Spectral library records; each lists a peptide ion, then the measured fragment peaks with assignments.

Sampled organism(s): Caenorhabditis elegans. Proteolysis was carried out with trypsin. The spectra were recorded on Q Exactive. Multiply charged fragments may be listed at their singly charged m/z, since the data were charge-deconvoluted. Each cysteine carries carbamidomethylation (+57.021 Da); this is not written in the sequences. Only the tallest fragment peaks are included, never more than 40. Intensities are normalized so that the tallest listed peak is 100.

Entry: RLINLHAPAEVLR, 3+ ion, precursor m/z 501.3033
(993.977 3);
(940.011 2);
(901.506 3);
(788.424 100);
(755.438 23) [y7];
(747.463 43) [b6];
(719.467 24) [a6];
(701.395 14);
(684.403 84) [y6];
(610.403 65) [b5];
(588.308 41);
(587.350 2) [y5];
(582.410 24) [a5];
(497.316 6) [b4];
(468.596 2);
(444.254 12);
(441.947 2);
(436.733 3);
(416.261 22);
(336.283 2);
(305.180 2);
(300.191 4);
(282.181 4);
(248.670 2);
(213.159 23);
(201.123 7);
(196.135 2);
(185.164 53);
(175.118 17) [y1];
(173.128 9);
(169.133 3);
(169.097 3);
(159.467 2);
(147.113 4);
(141.102 5)
P(correct): 99%

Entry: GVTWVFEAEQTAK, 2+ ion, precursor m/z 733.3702
(1442.113 2);
(1309.642 2) [y11];
(1208.601 16) [y10];
(1022.513 56) [y9];
(923.446 100) [y8];
(905.429 2) [y8-H2O];
(891.431 10);
(777.367 3);
(776.377 17) [y7];
(758.362 1) [y7-H2O];
(647.337 14) [y6];
(576.297 5) [y5];
(543.293 2) [b5];
(525.279 2) [b5-H2O];
(515.294 4) [a5];
(498.268 3);
(447.256 8) [y4];
(444.222 7) [b4];
(441.403 1);
(426.211 15) [b4-H2O];
(416.227 6) [a4];
(398.219 3);
(387.202 4) [VTW internal];
(377.182 6);
(366.130 3);
(319.196 2) [y3];
(288.134 23) [TW internal];
(279.098 3);
(260.139 17) [TW-CO internal];
(258.166 2);
(258.143 9) [b3];
(251.102 5);
(240.134 5) [b3-H2O];
(213.123 2);
(187.086 2);
(159.091 27) [W immonium];
(157.097 12) [b2];
(152.057 25);
(147.112 4) [y1];
(142.061 13)
P(correct): 99%